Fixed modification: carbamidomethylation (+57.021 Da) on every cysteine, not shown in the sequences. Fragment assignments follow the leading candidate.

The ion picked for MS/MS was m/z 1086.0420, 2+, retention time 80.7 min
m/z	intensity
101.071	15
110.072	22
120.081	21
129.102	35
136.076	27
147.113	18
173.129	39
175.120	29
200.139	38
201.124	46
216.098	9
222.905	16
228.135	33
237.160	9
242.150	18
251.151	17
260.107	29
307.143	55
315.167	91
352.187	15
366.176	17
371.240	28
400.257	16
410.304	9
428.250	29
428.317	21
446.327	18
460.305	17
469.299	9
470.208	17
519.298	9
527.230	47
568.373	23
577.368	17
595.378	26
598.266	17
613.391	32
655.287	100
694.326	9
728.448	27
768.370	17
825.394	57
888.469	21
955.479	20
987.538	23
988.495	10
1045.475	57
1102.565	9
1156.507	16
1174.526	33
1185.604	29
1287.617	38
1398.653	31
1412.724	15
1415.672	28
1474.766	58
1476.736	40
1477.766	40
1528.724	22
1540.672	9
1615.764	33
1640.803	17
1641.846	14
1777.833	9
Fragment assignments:
147.113,y1 +K
307.143,y2 +C
470.208,y3 +Y
527.230,y4 +G
598.266,y5 +A
655.287,y6 +G
768.370,y7 +I
825.394,y8 +G
1045.475,y10 +GY
1174.526,y11 +E
1287.617,y12 +L
1415.672,y13 +Q
1615.764,y15 +SL
201.124,b2 +SL
315.167,b3 +N
428.250,b4 +I
129.102,y1-18
1156.507,y11-18
1398.653,y13-17
173.129,a2
400.257,a4
200.139,int LN-28
216.098,int QS
228.135,int LN
242.150,int IQ
101.071,Q immonium
136.076,Y immonium
First choice: SLNIQSLQLEGYGIGAGYCK
Certainty: firm
Runners-up: none in contention
Molecular formula: C95H151N25O31S; Monoisotopic mass: 2170.0729 Da; Error: -1.6 ppm; Explained intensity: 56%; Cleavages seen: 16 of 19; Protein: Acyl-CoA dehydrogenase family member 11 (ACAD11, Q709F0); Position in protein: 158-177; Stretches of unproven order: S1-L2, S6-L7, G11-Y12

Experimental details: Organism(s): Homo sapiens. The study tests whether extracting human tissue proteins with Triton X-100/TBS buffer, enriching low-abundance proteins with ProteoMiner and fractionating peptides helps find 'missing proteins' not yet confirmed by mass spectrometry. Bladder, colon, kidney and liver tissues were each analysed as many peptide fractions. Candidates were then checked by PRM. Sample details: material: liver tissue; method: LC-MS/MS, Q Exactive HF. Fragmentation was carried out by HCD.